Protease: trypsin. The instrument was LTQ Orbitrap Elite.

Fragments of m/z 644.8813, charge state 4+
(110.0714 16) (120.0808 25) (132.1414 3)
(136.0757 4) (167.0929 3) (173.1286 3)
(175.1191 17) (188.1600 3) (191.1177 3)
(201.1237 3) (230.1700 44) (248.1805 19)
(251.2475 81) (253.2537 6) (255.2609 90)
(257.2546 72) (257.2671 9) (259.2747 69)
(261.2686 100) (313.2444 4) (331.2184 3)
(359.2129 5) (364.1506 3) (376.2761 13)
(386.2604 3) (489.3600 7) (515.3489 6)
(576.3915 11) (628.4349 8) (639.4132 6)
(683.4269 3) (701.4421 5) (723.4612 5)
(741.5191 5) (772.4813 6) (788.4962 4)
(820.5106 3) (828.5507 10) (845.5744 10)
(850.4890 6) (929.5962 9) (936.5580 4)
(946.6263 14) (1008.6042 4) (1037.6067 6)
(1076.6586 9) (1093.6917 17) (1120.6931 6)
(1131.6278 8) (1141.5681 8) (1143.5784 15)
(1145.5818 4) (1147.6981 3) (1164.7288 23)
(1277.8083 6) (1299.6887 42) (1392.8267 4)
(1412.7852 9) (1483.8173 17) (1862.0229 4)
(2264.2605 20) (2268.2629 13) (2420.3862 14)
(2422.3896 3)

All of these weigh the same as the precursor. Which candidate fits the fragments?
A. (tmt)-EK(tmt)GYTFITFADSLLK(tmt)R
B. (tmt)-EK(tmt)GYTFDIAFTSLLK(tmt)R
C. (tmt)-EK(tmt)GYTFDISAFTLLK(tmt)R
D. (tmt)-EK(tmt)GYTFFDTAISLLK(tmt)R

B, i.e. (tmt)-EK(tmt)GYTFDIAFTSLLK(tmt)R. The counts of b and y ions that match are 6 for A, 14 for B, 10 for C and 7 for D.

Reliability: very high
Ion assignments: 120.0808 [imm. F], 136.0757 [imm. Y], 175.1191 [y1], 230.1700 [whole tag], 331.2184 [a1], 359.2129 [b1], 364.1506 [int(TFD)], 515.3489 [y2-NH3], 628.4349 [y3-NH3], 639.4132 [y9 2+], 741.5191 [y4-NH3], 828.5507 [y5-NH3], 845.5744 [y5], 929.5962 [y6-NH3], 936.5580 [b4], 946.6263 [y6], 1037.6067 [b5], 1076.6586 [y7-NH3], 1093.6917 [y7], 1147.6981 [y8-NH3], 1164.7288 [y8], 1277.8083 [y9], 1299.6887 [b7], 1392.8267 [y10], 1412.7852 [b8], 1483.8173 [b9]